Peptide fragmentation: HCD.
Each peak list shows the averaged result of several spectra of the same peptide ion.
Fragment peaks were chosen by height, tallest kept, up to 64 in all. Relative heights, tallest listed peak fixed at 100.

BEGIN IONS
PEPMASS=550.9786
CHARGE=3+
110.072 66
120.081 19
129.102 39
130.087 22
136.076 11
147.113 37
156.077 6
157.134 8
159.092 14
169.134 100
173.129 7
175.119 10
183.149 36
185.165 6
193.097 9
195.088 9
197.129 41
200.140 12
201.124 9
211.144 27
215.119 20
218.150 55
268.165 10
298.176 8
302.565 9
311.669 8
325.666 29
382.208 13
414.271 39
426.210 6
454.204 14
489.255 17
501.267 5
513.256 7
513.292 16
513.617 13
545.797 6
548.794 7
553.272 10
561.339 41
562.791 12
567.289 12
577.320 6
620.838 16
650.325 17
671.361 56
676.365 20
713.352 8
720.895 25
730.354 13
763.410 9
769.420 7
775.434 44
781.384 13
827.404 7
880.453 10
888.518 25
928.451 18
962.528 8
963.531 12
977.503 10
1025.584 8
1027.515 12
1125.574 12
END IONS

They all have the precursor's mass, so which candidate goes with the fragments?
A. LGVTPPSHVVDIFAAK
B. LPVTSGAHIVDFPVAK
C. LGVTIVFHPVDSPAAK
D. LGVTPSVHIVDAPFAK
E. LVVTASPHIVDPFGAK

Option B: LPVTSGAHIVDFPVAK. Counting the matched b and y ions gives 6 for A, 18 for B, 3 for C, 4 for D and 3 for E.

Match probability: 0.99
Annotated peaks:
y1 +K 147.11
y2 +A 218.15
y4 +PV 414.27
y5 +F 561.34
y6 +D 676.37
y7 +V 775.43
y8 +I 888.52
y9 +H 1025.58
y9^2 513.29
y11^2 +GA 577.32
y12^2 +S 620.84
y13^2 +T 671.36
y14^2 +V 720.90
y15^2 +P 769.42
b2 +LP 211.14
b8 763.41
b8^2 382.21
b11^2 +IVD 545.80
y1-H2O 129.10
y1-NH3 130.09
y2-H2O 200.14
y2-NH3 201.12
a2 183.15
int PV-CO 169.13
int PV 197.13
int PVA 268.17
int PVT 298.18
immonium H 110.07
immonium F 120.08